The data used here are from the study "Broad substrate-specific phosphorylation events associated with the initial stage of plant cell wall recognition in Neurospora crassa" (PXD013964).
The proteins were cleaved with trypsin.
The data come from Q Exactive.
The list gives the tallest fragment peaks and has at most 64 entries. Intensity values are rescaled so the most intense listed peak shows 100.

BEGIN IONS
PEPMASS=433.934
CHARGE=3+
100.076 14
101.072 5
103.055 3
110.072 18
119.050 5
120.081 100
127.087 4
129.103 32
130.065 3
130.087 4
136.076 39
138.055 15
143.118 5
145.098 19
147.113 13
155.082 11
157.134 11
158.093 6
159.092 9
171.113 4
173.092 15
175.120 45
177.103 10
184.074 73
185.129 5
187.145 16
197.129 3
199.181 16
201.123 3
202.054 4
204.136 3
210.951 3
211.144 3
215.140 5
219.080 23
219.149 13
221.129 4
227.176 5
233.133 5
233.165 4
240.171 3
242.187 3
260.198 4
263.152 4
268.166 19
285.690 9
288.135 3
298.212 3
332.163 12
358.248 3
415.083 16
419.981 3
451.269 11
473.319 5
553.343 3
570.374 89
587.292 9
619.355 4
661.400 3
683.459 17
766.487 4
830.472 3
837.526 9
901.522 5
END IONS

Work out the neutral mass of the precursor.
Computed: 1298.780 Da. Method: (m/z − 1.00728) × 3.

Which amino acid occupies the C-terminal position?
Arginine (R)

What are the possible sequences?
ATLLAM[+15.9949]IPGLKR
Conf.: very strong, 99%
Lower-ranked matches: n/a

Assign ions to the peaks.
{"570.374": "y5", "175.120": "y1", "268.166": "b3-H2O", "145.098": "a2", "683.459": "y6", "173.092": "b2", "332.163": "internal LAM[+15.9949]", "155.082": "b2-H2O", "451.269": "y8(2+)", "285.690": "y5(2+)", "837.526": "y8-CH4SO", "158.093": "y1-NH3", "901.522": "y8", "473.319": "y4", "553.343": "y5-NH3", "298.212": "internal LLA"}

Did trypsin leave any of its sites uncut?
The enzyme failed to cut after K11, giving a count of 1.